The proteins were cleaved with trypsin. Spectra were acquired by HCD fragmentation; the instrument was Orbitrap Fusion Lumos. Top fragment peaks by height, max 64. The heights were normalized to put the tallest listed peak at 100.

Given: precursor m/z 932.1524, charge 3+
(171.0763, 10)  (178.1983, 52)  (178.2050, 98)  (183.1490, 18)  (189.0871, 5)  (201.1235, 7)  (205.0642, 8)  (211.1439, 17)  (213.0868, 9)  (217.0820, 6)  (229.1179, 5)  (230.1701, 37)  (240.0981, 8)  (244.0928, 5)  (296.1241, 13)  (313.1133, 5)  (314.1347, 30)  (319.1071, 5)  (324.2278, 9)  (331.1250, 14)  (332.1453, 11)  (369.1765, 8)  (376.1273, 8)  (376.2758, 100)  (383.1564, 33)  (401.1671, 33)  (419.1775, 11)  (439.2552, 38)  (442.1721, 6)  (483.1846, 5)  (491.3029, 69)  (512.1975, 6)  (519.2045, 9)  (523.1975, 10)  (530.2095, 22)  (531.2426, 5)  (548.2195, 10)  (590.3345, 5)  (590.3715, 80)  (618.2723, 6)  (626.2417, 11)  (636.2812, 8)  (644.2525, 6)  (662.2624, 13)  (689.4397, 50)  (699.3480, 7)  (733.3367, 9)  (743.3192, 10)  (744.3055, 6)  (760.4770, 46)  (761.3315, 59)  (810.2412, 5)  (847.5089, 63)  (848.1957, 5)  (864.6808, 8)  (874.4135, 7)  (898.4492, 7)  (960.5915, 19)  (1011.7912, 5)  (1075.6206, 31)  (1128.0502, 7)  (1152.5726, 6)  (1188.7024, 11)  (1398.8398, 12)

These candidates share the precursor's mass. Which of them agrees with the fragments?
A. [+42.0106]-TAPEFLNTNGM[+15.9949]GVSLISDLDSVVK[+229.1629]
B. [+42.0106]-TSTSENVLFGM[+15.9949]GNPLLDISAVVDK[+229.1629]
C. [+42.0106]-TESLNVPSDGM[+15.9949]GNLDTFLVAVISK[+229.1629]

B

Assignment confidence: 0.99
Assignments:
376.28 y1
590.37 y3
491.30 y2
847.51 y6
761.33 b7
689.44 y4
760.48 y5
439.26 int(PLLD)
230.17 tag ion
401.17 b4-H2O
1075.62 y8
314.13 b3-H2O
530.21 b5-H2O
960.59 y7
183.15 int(PL-CO)
211.14 int(PL)
331.13 int(SEN)
662.26 b6
1398.84 y11
419.18 b4
332.15 b3
1188.70 y9
548.22 b5
743.32 b7-H2O
171.08 int(ST-H2O)
213.09 b2-H2O
324.23 int(PLL)
733.34 a7
205.06 int(GM[+15.9949])
376.13 int(GM[+15.9949]GN)
201.12 int(IS)
874.41 b8
644.25 b6-H2O
217.08 int(SE)
744.31 b7-NH3
319.11 int(M[+15.9949]GN)
189.09 int(ST)
313.11 int(SEN-H2O)
229.12 int(LD)
244.09 int(EN)